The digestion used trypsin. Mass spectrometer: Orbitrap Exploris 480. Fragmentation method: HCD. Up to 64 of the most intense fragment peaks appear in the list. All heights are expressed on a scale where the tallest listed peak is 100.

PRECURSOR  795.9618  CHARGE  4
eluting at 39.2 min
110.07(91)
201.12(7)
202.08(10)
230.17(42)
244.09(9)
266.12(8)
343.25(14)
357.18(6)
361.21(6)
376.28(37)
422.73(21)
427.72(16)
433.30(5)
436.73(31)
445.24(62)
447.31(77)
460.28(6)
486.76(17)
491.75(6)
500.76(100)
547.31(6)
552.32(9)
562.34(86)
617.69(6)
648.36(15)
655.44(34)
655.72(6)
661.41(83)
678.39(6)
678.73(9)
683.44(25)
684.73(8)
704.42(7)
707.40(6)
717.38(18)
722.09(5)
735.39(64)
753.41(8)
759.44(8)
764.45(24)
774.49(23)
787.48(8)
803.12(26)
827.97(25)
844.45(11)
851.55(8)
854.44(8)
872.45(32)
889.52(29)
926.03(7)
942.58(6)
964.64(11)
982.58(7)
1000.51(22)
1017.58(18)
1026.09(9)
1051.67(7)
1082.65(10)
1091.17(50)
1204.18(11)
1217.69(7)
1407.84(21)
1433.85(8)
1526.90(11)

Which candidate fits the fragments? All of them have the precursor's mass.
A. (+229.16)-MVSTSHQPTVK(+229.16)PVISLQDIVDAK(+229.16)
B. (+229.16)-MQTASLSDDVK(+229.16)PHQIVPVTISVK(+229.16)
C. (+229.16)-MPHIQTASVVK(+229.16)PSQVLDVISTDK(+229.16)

Pick A, (+229.16)-MVSTSHQPTVK(+229.16)PVISLQDIVDAK(+229.16). Matched ions (b and y): 29 for A, 2 for B and 2 for C.

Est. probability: 99%
Peak assignments: 110.07 (imm(H)), 201.12 (TV internal), 230.17 (cleaved tag), 244.09 (QD internal), 266.12 (HQ internal), 357.18 (LQD internal), 361.21 (b1+), 376.28 (y1+), 427.72 (b6-H2O++), 436.73 (b6++), 447.31 (y2+), 460.28 (b2+), 491.75 (b7-H2O++), 500.76 (b7++), 547.31 (b3+), 552.32 (b11+++), 562.34 (y3+), 617.69 (b13+++), 648.36 (b4+), 655.44 (PTVK(+229.16) internal), 661.41 (y4+), 707.40 (a5+), 717.38 (b5-H2O+), 722.09 (b16+++), 735.39 (b5+), 774.49 (y5+), 803.12 (b18+++), 827.97 (b11++), 844.45 (a6+), 851.55 (PTVK(+229.16)PV internal), 854.44 (b6-H2O+), 872.45 (b6+), 889.52 (y6+), 926.03 (b13++), 942.58 (y13++), 982.58 (b14++), 1000.51 (b7+), 1017.58 (y7+), 1026.09 (b15++), 1091.17 (y16++), 1204.18 (b18++), 1217.69 (y9+), 1526.90 (y12+)